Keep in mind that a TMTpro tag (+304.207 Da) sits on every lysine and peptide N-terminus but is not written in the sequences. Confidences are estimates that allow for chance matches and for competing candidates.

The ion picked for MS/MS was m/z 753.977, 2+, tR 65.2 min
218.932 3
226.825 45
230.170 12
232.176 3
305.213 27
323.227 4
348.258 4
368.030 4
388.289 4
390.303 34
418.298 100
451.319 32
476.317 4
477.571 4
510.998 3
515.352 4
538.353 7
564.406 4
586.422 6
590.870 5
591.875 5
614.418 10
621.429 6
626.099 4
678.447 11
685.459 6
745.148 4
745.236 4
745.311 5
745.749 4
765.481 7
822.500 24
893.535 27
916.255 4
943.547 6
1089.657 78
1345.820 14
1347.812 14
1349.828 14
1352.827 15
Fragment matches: y1 +K (451.32); y2 +L (564.41); y3 +G (621.43); y4 +G (678.45); y5 +S (765.48); y6 +G (822.50); y7 +A (893.54); y9 +PV (1089.66); b1 +L (418.30); b2 +P (515.35); b3 +V (614.42); b4 +A (685.46); b8 (943.55); a1 (390.30); a3 (586.42); cleaved tag (305.21)
Top hit: LPVAGSGGLK - high
Molecular formula: C56[13C]14H121N13[15N]4O18 | Calculated mass: 1505.9427 Da | Explained intensity: 67% | Backbone bonds with an ion: 9 of 9 | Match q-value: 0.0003 | Precursor neutral mass: 1505.939 Da | Order not shown by the fragments: none

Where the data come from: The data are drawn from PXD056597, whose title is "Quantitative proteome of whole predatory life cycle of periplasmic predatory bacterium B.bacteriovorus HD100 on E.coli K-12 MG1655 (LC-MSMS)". Sample species: Bdellovibrio bacteriovorus HD100. Recorded for this sample: strain: HD100 and K-12 MG1655; material: cell pellet; genotype: wild type; medium: Ca/HEPES buffer. The proteins were cleaved with trypsin. Recorded on Orbitrap Fusion Lumos.